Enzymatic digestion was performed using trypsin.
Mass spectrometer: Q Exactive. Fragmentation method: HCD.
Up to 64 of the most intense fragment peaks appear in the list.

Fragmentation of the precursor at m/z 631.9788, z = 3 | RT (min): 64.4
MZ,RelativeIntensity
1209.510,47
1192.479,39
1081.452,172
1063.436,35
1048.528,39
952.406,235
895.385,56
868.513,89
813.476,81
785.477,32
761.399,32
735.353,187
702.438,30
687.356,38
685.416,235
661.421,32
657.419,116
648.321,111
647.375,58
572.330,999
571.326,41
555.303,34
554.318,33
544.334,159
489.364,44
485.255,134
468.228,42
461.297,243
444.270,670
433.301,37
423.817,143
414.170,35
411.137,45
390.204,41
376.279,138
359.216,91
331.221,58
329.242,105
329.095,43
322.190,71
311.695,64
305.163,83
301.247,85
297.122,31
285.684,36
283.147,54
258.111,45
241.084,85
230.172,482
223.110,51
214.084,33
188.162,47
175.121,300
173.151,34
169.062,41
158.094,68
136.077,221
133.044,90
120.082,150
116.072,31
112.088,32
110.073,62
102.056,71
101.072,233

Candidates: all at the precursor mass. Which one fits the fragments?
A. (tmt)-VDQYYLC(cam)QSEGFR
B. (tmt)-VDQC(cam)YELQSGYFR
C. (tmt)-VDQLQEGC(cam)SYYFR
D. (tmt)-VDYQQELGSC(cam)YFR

Answer C: (tmt)-VDQLQEGC(cam)SYYFR. Ion matches (b and y): 5 for A, 6 for B, 14 for C and 5 for D.

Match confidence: 99%
Ions assigned: 101.072 = Imm-Q | 102.056 = Imm-E | 112.088 = Imm-R-NH3 | 120.082 = Imm-F | 133.044 = Imm-C(cam) | 136.077 = Imm-Y | 158.094 = y1-NH3 | 175.121 = y1 | 230.172 = tag ion | 258.111 = int(QE) | 301.247 = a1 | 305.163 = y2-NH3 | 322.190 = y2 | 329.242 = b1 | 411.137 = int(C(cam)SY) | 414.170 = int(SYY) | 444.270 = b2 | 468.228 = y3-NH3 | 485.255 = y3 | 544.334 = a3 | 554.318 = b3-H2O | 555.303 = b3-NH3 | 572.330 = b3 | 648.321 = y4 | 657.419 = a4 | 685.416 = b4 | 735.353 = y5 | 785.477 = a5 | 813.476 = b5 | 895.385 = y6 | 952.406 = y7 | 1063.436 = y8-H2O | 1081.452 = y8 | 1192.479 = y9-NH3 | 1209.510 = y9